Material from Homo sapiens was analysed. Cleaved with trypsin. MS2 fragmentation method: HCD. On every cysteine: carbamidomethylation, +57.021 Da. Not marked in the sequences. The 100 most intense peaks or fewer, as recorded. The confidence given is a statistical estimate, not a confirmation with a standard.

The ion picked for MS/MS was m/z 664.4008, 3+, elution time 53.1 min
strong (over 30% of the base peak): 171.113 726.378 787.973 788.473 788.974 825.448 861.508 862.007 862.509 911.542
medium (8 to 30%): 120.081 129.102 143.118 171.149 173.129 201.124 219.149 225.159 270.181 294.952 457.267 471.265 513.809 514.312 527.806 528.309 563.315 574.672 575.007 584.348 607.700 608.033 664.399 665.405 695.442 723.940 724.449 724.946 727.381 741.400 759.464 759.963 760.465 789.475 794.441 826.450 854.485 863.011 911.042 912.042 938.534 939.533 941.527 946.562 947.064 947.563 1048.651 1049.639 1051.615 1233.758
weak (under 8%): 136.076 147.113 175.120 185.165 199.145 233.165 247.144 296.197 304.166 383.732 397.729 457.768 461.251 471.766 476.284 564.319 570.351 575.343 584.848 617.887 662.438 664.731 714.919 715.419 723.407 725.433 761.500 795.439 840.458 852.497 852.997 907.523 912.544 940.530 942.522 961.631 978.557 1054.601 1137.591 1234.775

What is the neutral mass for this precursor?
1990.181 Da, found by subtracting 1.00728 from the m/z and multiplying the difference by 3.

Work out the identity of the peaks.
y17²⁺ 13C (862.01), y17²⁺ (861.51), y16²⁺ 13C (788.47), y16²⁺ (787.97), b2 (171.11), y17²⁺ 13C2 (862.51), y16²⁺ 13C2 (788.97), y18²⁺ 13C (911.54), b3 (270.18), y18²⁺ (911.04), y14²⁺ (723.94), y18²⁺ 13C2 (912.04), a2 (143.12), Imm-F (120.08), y17²⁺ 13C3 (863.01), y15²⁺ 13C (759.96), y19²⁺ 13C (947.06), y15²⁺ (759.46), y17³⁺ 13C (575.01), y16²⁺ 13C3 (789.48), y17³⁺ (574.67), y18³⁺ 13C (608.03), y19²⁺ 13C2 (947.56), parent³⁺ (664.40), y15²⁺ 13C2 (760.47), y19²⁺ (946.56), y18³⁺ (607.70), y1-H2O (129.10), y11 (1233.76), y9 (1048.65), y13²⁺ (695.44), y17-H2O²⁺ (852.50), y18²⁺ 13C3 (912.54), y17-H2O²⁺ 13C (853.00), y5 (662.44), parent³⁺ 13C (664.73), y1 (147.11), y17³⁺ 13C2 (575.34), internal VFG (304.17), y6 (761.50), y8 (961.63)

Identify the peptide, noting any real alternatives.
1. VAVFGAGGVGKSSLVLRFVK (0.99)
Probably co-isolated: LSISKGHAFILVYSITSR/3 at m/z 664.71, with y1 (175.12), b2 (201.12), y4 (476.28), y5 (563.32), y6 (726.38), y7 (825.45), y8 (938.53), b9 (941.53), y9 (1051.62), b10 (1054.60)